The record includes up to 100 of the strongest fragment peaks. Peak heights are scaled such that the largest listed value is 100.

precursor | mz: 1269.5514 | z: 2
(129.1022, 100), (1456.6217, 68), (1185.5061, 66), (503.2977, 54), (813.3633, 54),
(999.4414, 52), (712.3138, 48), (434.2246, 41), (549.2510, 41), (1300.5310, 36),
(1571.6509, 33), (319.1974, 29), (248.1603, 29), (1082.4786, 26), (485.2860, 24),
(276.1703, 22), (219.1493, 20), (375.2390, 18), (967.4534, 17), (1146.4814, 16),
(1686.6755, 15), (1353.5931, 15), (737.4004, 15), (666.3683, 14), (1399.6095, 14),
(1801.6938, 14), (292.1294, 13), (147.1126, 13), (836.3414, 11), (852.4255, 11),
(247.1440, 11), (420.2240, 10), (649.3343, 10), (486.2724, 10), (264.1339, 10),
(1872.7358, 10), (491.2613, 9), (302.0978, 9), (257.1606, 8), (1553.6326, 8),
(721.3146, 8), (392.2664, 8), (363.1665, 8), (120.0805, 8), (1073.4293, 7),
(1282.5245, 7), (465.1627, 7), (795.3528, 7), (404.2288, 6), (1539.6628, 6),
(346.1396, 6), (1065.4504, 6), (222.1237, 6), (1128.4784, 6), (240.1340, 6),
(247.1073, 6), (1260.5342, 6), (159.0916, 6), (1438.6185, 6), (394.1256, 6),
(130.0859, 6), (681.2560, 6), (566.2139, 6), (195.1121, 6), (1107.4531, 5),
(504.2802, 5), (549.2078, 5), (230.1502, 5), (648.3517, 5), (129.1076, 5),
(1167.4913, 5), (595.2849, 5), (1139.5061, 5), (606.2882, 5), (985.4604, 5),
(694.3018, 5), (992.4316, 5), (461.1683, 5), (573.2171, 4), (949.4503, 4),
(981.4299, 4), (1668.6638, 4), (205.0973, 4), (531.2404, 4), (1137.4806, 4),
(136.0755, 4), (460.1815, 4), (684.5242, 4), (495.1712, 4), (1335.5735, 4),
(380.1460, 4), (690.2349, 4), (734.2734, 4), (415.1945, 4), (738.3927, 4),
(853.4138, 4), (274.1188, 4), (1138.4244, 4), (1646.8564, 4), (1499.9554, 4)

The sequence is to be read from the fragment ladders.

The precursor appears at m/z 1269.5514 with charge 2+; its neutral mass is 2537.088 Da.

y-ion series, C-terminus onward, starting at 19.018 (water plus a proton):
y1 147.1126: +128.0948 = K
y2 248.1603: +101.0477 = T
y3 319.1974: +71.0371 = A
y4 434.2246: +115.0272 = D
y5 549.2510: +115.0264 = D
y6 712.3138: +163.0628 = Y
y7 813.3633: +101.0495 = T
y8 999.4414: +186.0781 = W
y9 1128.4784: +129.0370 = E
y10 1185.5061: +57.0277 = G
y11 1300.5310: +115.0249 = D
y12 1399.6095: +99.0785 = V
y13 1456.6217: +57.0122 = G
y14 1571.6509: +115.0292 = maybe D
y15 1686.6755: +115.0246 = D
y16 1801.6938: +115.0183 = maybe D
y17 1872.7358: +71.0420 = A
Spacing between the final y ion and MH+: 665.36 = residues left unassigned

b series, N-terminal end first, starting from the mass of a proton (1.007):
b2 247.1440: +246.1367 = a gap that may be F + V (this step gives no order)
b3 375.2390: +128.0950 = K
b4 503.2977: +128.0587 = Q
b6 737.4004: +234.1027 = a gap that may be A + Y, or F + S, or H + P (this step gives no order)
b7 852.4255: +115.0251 = maybe D
b8 967.4534: +115.0279 = D
b9 1082.4786: +115.0252 = maybe D
b10 1139.5061: +57.0275 = G
b12 1353.5931: +214.0870 = a gap that may be D + V (this step gives no order)
b 1539.6628: +186.0697 = a gap that may be W, or A + D, or E + G (this step gives no order)

Given the precursor mass, the b ion at 503.2977 and the y ion at 1872.7358 break bonds that are 163.07 apart: Y

From these steps alone: (246.1367 Da)KQYA(115.0251 Da)D(115.0252 Da)GVDGEWTYDDATK.

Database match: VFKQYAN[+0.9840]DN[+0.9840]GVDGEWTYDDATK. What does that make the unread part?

- VF: calculated 246.137, observed 246.1367
- N[+0.9840]: calculated 115.027, observed 115.0251
- N[+0.9840]: calculated 115.027, observed 115.0252
Whole peptide: calculated 2537.087 Da, measured 2537.088.

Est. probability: 99%
Annotated peaks: 147.1126 -> y1; 248.1603 -> y2; 319.1974 -> y3; 434.2246 -> y4; 549.2510 -> y5; 712.3138 -> y6; 813.3633 -> y7; 999.4414 -> y8; 1128.4784 -> y9; 1185.5061 -> y10; 1300.5310 -> y11; 1399.6095 -> y12; 1456.6217 -> y13; 1571.6509 -> y14; 1686.6755 -> y15; 1801.6938 -> y16; 1872.7358 -> y17; 1146.4814 -> y20++; 247.1440 -> b2; 375.2390 -> b3; 503.2977 -> b4; 737.4004 -> b6; 852.4255 -> b7; 967.4534 -> b8; 1082.4786 -> b9; 1139.5061 -> b10; 1353.5931 -> b12; 1539.6628 -> b14; 129.1022 -> y1-H2O; 130.0859 -> y1-NH3; 230.1502 -> y2-H2O; 531.2404 -> y5-H2O; 694.3018 -> y6-H2O; 795.3528 -> y7-H2O; 981.4299 -> y8-H2O; 1167.4913 -> y10-H2O; 1282.5245 -> y11-H2O; 1438.6185 -> y13-H2O; 1553.6326 -> y14-H2O; 1668.6638 -> y15-H2O; 1073.4293 -> y19-H2O++; 485.2860 -> b4-H2O; 486.2724 -> b4-NH3; 648.3517 -> b5-H2O; 649.3343 -> b5-NH3; 1065.4504 -> b9-NH3; 1335.5735 -> b12-H2O; 219.1493 -> a2; 1260.5342 -> prec-H2O++; 257.1606 -> internal KQ; 264.1339 -> internal QY-CO; 276.1703 -> internal FK; 292.1294 -> internal QY; 302.0978 -> internal AN[+0.9840]D; 363.1665 -> internal QYA; 380.1460 -> internal TYD; 394.1256 -> internal YDD; 404.2288 -> internal FKQ; 420.2240 -> internal KQY; 465.1627 -> internal YAN[+0.9840]D; 491.2613 -> internal KQYA; 495.1712 -> internal TYDD; 120.0805 -> imm F; 136.0755 -> imm Y; 159.0916 -> imm W; 738.3927 -> b6 isotope